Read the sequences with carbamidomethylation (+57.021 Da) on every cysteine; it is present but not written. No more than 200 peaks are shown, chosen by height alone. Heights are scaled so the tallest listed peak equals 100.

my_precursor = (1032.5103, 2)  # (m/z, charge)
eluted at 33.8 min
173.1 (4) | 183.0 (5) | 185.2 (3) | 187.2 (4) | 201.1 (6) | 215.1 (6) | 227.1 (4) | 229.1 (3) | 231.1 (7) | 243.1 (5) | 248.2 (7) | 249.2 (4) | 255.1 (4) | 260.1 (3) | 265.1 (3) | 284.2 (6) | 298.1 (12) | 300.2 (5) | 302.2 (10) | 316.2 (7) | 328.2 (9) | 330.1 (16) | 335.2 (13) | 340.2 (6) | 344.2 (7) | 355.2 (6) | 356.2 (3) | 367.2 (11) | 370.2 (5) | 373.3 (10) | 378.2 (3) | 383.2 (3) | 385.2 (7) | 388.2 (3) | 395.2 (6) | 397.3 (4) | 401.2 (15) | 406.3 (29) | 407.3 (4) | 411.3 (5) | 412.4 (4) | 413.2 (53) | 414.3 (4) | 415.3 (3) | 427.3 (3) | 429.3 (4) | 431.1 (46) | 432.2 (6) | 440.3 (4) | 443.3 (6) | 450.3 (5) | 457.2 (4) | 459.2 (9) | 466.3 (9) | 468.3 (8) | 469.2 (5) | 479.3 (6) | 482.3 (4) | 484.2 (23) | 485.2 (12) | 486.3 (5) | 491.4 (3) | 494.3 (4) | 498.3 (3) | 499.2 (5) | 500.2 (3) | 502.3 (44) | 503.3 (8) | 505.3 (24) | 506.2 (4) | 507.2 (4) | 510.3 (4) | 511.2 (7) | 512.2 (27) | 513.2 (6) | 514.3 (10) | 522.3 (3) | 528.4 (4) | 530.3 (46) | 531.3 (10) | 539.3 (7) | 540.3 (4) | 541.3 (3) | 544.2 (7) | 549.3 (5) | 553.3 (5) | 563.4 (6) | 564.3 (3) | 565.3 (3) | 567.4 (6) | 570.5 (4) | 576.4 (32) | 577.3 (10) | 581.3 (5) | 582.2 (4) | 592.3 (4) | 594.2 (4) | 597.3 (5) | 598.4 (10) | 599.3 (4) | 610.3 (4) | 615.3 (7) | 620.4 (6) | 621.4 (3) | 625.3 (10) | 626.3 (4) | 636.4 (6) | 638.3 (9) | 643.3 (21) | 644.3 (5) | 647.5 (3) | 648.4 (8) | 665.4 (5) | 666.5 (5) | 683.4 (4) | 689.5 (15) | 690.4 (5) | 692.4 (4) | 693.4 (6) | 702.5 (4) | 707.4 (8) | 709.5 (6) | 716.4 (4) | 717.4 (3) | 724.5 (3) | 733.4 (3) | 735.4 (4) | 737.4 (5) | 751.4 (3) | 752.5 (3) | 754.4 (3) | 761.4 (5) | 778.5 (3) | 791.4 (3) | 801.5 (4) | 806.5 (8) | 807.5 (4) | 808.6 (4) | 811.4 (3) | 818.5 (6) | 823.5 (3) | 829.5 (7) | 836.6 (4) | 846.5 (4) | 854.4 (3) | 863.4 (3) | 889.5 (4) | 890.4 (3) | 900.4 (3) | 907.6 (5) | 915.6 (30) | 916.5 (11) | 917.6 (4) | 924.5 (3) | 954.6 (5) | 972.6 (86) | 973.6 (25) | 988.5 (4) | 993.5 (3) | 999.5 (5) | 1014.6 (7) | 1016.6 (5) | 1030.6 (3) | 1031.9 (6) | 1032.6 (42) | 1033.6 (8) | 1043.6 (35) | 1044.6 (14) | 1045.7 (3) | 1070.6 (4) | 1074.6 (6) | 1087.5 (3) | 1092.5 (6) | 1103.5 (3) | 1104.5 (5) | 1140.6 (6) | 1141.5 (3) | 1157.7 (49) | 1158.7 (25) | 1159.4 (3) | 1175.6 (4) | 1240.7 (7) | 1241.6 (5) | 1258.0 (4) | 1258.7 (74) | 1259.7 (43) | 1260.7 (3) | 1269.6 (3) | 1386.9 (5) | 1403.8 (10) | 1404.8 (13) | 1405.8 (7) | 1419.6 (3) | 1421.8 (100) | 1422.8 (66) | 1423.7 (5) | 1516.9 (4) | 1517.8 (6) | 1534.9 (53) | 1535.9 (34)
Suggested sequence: EADDVIYTNAGPEIAVASTK
Probability: 0.99
Molecular formula: C89H142N22O34
Explained intensity: 61%
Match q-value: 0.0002
Precursor neutral mass: 2063.006 Da
Peak annotations: 248.2 [y2+], 335.2 [y3+], 406.3 [y4+], 505.3 [y5+], 576.4 [y6+], 689.5 [y7+], 818.5 [y8+], 915.6 [y9+], 972.6 [y10+], 1043.6 [y11+], 1157.7 [y12+], 1258.7 [y13+], 1421.8 [y14+], 1534.9 [y15+], 201.1 [b2+], 316.2 [b3+], 431.1 [b4+], 530.3 [b5+], 643.3 [b6+], 806.5 [b7+], 1092.5 [b10+], 388.2 [y4-H2O+], 801.5 [y8-NH3+], 954.6 [y10-H2O+], 1140.6 [y12-NH3+], 1240.7 [y13-H2O+], 1403.8 [y14-H2O+], 1404.8 [y14-NH3+], 1516.9 [y15-H2O+], 1517.8 [y15-NH3+], 298.1 [b3-H2O+], 413.2 [b4-H2O+], 512.2 [b5-H2O+], 625.3 [b6-H2O+], 889.5 [b8-H2O+], 173.1 [a2+], 502.3 [a5+], 615.3 [a6+], 993.5 [a9+], 407.3 [y4+ isotope], 414.3 [b4-H2O+ isotope], 432.2 [b4+ isotope], 506.2 [y5+ isotope], 513.2 [b5-H2O+ isotope], 531.3 [b5+ isotope], 577.3 [y6+ isotope], 626.3 [b6-H2O+ isotope], 644.3 [b6+ isotope], 690.4 [y7+ isotope], 807.5 [b7+ isotope], 916.5 [y9+ isotope], 973.6 [y10+ isotope], 1044.6 [y11+ isotope], 1141.5 [y12-NH3+ isotope], 1158.7 [y12+ isotope], 1259.7 [y13+ isotope], 1405.8 [y14-NH3+ isotope], 1422.8 [y14+ isotope], 1535.9 [y15+ isotope]

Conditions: Pooled cell aggregates bead-beaten, 30 kDa filter washed, FASP with DTT/iodoacetamide and trypsin; nanoLC C18 30 min gradient, Orbitrap Fusion Lumos positive ESI data-dependent acquisition, label-free. Recorded for this sample: organism: enrichment culture (Acetobacterium wieringae and Comamonas sp.); material: cells; medium: H2/bicarbonate minimal medium; treatment: isoprene; time: 10 days. Proteins were proteolysed with trypsin. Acquisition details: instrument Orbitrap Fusion Lumos, fragmentation HCD. MS2 resolution: low (0.5 m/z tolerance).